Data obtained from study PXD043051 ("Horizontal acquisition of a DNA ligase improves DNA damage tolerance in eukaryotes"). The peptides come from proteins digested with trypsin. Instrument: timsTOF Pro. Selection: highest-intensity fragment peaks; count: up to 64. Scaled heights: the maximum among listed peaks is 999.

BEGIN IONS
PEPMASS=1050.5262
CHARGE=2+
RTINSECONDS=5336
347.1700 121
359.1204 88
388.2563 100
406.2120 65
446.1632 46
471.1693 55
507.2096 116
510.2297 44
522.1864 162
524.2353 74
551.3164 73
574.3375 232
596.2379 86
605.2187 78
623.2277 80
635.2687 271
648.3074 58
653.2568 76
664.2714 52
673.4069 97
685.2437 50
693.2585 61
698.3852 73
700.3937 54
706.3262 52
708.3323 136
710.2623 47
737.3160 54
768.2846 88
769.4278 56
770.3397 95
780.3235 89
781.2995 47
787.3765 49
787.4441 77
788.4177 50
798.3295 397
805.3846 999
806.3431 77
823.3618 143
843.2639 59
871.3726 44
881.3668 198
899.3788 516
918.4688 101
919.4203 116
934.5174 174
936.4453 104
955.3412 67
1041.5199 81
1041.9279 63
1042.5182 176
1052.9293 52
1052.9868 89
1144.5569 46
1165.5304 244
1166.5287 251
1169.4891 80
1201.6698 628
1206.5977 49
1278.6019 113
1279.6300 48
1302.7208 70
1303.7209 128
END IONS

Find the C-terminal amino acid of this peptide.
The residue is lysine (K).

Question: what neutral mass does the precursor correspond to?
The expression (m/z − 1.00728) × 2 evaluates to 2099.038 Da.

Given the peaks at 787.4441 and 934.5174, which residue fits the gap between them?
Difference 147.0733, in line with phenylalanine (F) (residue mass 147.0684).

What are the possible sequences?
YIDDQYTPGIFNVWQIK
Posterior probability: 99%
Lower-ranked matches: none close

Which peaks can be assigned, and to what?
359.1204 [int. DDQ], 388.2563 [y3], 507.2096 [b4], 522.1864 [int. DDQY], 574.3375 [y4], 635.2687 [b5], 673.4069 [y5], 770.3397 [a6], 780.3235 [b6-H2O], 781.2995 [b6-NH3], 787.4441 [y6], 788.4177 [y13-H2O++], 798.3295 [b6], 881.3668 [b7-H2O], 899.3788 [b7], 934.5174 [y7], 1041.5199 [parent-H2O++], 1166.5287 [b10], 1201.6698 [y10], 1302.7208 [y11]

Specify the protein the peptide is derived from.
Lysosomal protein NCU-G1 (EDS130_LOCUS1430, A0A813N8B5, Adineta ricciae), residues 232 to 248 (not unique: other genes encoding it, 1).